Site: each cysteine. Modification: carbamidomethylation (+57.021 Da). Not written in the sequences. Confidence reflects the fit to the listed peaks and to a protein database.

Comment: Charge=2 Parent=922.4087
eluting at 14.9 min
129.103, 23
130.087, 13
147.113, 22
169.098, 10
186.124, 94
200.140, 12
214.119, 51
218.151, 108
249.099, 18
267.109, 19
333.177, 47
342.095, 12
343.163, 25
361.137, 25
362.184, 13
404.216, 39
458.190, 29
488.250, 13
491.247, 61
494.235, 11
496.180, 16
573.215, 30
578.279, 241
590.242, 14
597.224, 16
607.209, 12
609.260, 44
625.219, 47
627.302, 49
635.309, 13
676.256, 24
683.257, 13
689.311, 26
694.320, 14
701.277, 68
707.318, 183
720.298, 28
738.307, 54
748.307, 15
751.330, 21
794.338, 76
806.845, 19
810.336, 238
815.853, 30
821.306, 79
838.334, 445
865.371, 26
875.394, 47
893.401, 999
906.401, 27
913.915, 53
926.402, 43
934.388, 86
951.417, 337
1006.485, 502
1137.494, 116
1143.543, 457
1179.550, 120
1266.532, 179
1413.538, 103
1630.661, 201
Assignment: NVEDDQHIWESSADAK
Match probability: 99%
Lower-ranked matches: none in contention
Mods: none
Monoisotopic mass: 1842.8020 Da
Precursor mass error: +0.4 ppm
Bond coverage: 14 of 15
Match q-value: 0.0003
Source protein: Heat shock protein 90, putative (BN1205_104350, B9QJS4)
Organism: Toxoplasma gondii
Identified fragments:
129.103  y1-18
130.087  y1-17
147.113  y1
186.124  a2
200.140  y2-18
214.119  b2
218.151  y2
333.177  y3
343.163  b3
361.137  int. SSAD
404.216  y4
458.190  b4
491.247  y5
494.235  int. DQHI
496.180  int. DDQH
573.215  b5
578.279  y6
627.302  y11-18^2
683.257  b6-18
689.311  y7-18
701.277  b6
707.318  y7
751.330  y13^2
806.845  y14-18^2
810.336  a7
815.853  y14^2
821.306  b7-17
838.334  b7
875.394  y8-18
893.401  y8
934.388  b8-17
951.417  b8
1006.485  y9
1137.494  b9
1143.543  y10
1266.532  b10

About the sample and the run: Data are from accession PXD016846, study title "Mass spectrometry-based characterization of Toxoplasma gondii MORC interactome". The study covers Toxoplasma gondii RH and Toxoplasma gondii PRU. Sample conditions: genotype: HA-Flag-tagged MORC, ku80 knockout; material: parasite cell extract, affinity purified eluate gel band; treatment: anti-FLAG pull-down of MORC. Digestion of the proteins employed trypsin.